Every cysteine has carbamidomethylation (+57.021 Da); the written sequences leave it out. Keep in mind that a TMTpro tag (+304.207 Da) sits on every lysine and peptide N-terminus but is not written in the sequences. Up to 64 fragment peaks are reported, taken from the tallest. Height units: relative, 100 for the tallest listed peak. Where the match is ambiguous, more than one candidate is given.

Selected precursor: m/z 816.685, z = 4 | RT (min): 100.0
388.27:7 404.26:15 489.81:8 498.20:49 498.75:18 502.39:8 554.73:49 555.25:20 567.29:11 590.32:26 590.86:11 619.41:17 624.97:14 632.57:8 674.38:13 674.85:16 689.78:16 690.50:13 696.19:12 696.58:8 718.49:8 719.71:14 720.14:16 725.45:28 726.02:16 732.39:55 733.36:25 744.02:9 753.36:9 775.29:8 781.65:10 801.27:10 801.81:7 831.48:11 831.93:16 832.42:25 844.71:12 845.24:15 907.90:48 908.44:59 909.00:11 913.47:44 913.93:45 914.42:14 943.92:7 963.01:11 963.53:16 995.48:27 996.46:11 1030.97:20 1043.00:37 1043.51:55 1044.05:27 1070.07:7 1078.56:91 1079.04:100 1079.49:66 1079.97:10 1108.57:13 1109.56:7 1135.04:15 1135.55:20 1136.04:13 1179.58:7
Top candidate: VYEGNQIACVYNVADKVTEDLVR
Estimated probability: 99%
Other candidates: none in contention
Monoisotopic mass: 3262.7153 Da | Bonds covered: 17 of 22 | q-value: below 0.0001 | Observed mass: 3262.711 Da | Order taken from the database: N5-Q6, T18-E19, D20-R23
Annotation:
  502.39 y(4)
  732.39 y(6)
  831.48 y(7)
  632.57 y(8)++
  775.29 y(11)++
  913.93 y(13)++
  963.53 y(14)++
  1043.51 y(15)++
  1079.04 y(16)++
  1135.55 y(17)++
  404.26 b(1)
  567.29 b(2)
  696.58 b(3)
  753.36 b(4)
  995.48 b(6)
  1108.57 b(7)
  1179.58 b(8)
  801.27 b(11)++
  908.44 b(13)++
  943.92 b(14)++
  725.45 y(10)++ or a(4)
  733.36 y(6) iso1
  996.46 b(6) iso1
  1109.56 b(7) iso1

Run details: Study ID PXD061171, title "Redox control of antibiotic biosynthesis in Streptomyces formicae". The biological material was derived from Streptomyces formicae. The sample: material: whole-cell biomass; medium: SFM agar; time: 5 days growth. The sample was digested using trypsin. The instrument in this experiment was Orbitrap Eclipse; ions were fragmented by CID. Fragment tolerance: 0.5 m/z.